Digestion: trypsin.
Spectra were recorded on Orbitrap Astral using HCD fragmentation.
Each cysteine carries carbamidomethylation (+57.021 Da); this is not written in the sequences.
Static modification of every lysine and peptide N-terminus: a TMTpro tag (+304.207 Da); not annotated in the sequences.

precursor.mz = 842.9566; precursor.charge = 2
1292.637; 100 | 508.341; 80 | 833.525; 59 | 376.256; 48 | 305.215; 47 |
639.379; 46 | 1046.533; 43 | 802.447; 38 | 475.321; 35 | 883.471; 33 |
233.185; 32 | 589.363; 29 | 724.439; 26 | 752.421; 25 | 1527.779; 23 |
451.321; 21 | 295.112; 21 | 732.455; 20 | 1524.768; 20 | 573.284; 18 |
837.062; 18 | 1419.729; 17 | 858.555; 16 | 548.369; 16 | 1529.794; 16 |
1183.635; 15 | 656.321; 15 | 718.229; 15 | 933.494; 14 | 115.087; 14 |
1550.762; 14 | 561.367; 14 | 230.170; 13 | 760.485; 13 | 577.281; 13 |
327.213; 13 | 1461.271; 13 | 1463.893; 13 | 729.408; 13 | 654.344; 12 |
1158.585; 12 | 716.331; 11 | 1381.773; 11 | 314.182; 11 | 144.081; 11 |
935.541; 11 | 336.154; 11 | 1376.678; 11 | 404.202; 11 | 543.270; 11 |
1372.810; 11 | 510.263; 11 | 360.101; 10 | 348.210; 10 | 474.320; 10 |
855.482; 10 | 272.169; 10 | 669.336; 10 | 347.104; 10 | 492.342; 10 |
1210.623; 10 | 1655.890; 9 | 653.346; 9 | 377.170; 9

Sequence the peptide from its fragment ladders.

The precursor ion at m/z 842.9566 carries charge 2+, so its neutral mass is 1683.899 Da.

y ladder as read from the C-terminus, with water plus a proton (19.018) as the base:
y1 451.321: +432.303 = K(+304.21)
y2 508.341: +57.020 = G
y3 639.379: +131.038 = M
y4 802.447: +163.068 = Y
y5 933.494: +131.047 = M
MH+ - last y ion: 751.41 = a gap that this step does not resolve

b series, N-terminal residue first, counted from a proton (1.007):
b1 376.256: +375.249 = A with the terminal +304.21
b2 475.321: +99.065 = V
b3 589.363: +114.042 = N
b4 752.421: +163.058 = Y
b5 883.471: +131.050 = M
b6 1046.533: +163.062 = Y
From: last b ion; to: whole peptide (MH+ - H2O); difference: 620.36 = a gap that this step does not resolve

Result: AVNYMYMGK, 1683.897 Da (calculated).

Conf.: 99%
Peak labels: y8-NH3 1292.637, y2 508.341, b1 376.256, whole tag 305.215, y3 639.379, b6 1046.533, y4 802.447, b2 475.321, b5 883.471, b3 589.363, b4 752.421, y1 451.321, int(YM) 295.112, y5 933.494, a3 561.367